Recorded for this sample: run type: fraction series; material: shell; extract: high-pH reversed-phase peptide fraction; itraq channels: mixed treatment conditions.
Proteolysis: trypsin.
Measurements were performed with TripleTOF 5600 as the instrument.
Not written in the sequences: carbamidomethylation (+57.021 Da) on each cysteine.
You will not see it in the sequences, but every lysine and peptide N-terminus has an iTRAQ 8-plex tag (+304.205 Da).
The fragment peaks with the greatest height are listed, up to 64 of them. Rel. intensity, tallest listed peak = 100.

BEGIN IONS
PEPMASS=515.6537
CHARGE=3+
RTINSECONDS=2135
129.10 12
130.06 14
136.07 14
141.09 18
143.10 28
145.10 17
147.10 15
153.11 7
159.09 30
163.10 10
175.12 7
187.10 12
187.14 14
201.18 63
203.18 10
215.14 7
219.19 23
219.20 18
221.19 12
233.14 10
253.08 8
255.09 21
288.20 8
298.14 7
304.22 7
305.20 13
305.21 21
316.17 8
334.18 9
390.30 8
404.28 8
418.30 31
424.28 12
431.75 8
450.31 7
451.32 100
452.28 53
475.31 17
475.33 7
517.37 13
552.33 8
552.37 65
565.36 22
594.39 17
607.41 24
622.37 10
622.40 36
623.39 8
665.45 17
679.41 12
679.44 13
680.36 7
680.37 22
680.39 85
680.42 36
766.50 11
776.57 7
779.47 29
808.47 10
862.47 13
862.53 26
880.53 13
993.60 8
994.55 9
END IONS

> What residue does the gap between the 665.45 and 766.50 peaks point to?
The gap comes to 101.05. The residue that fits is threonine (T), residue mass 101.05.

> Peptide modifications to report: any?
No modifications to list.

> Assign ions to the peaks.
mz,ion
451.32,y(1)+ +K
552.37,y(2)+ +T
665.45,y(3)+ +L
766.50,y(4)+ +T
452.28,b(1)+ +F
565.36,b(2)+ +L
680.39,b(3)+ +D
779.47,b(4)+ +V
993.60,b(6)+ +TL
424.28,y(5)-H2O++
305.21,whole tag

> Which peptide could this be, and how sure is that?
FLDVTLTK
Probability: 99%